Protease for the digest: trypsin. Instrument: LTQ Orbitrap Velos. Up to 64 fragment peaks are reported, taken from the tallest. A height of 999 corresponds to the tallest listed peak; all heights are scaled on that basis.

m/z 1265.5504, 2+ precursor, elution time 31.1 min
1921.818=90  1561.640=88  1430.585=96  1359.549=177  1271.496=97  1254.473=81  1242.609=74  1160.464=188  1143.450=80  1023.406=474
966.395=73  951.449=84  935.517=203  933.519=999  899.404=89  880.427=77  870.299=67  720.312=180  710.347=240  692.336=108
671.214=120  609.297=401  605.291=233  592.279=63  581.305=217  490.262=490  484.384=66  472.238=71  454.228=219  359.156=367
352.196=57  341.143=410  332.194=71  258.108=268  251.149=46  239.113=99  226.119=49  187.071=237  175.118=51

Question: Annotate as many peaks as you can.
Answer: 332.19 [y3 +GQK]; 490.26 [y5 +GT]; 605.29 [y6 +D]; 720.31 [y7 +D]; 966.40 [y9 +MD]; 1023.41 [y10 +G]; 1160.46 [y11 +H]; 1359.55 [y13 +AQ]; 1430.59 [y14 +A]; 1561.64 [y15 +M]; 1921.82 [y19]; 187.07 [b2 +DA]; 258.11 [b3 +A]; 359.16 [b4 +T]; 472.24 [b5 +L]; 609.30 [b6 +H]; 710.35 [b7 +T]; 1143.45 [y11-NH3]; 1271.50 [y12-NH3]; 341.14 [b4-H2O]; 454.23 [b5-H2O]; 692.34 [b7-H2O]; 880.43 [b9-H2O]; 951.45 [b10-H2O]; 581.31 [a6]; 239.11 [int HT]; 251.15 [int LH]; 352.20 [int TLH]

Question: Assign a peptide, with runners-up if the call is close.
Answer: DAATLHTSTAMAAQHGMDDDGTGQK
ID confidence: 99%
Not ruled out: none found

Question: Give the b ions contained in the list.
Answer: b2, b3, b4, b5, b6 and b7.

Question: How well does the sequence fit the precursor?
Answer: +0.1 ppm, based on a calculated m/z of 1265.5503.

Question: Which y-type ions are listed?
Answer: y3, y5, y6, y7, y9, y10, y11, y13, y14, y15 and y19.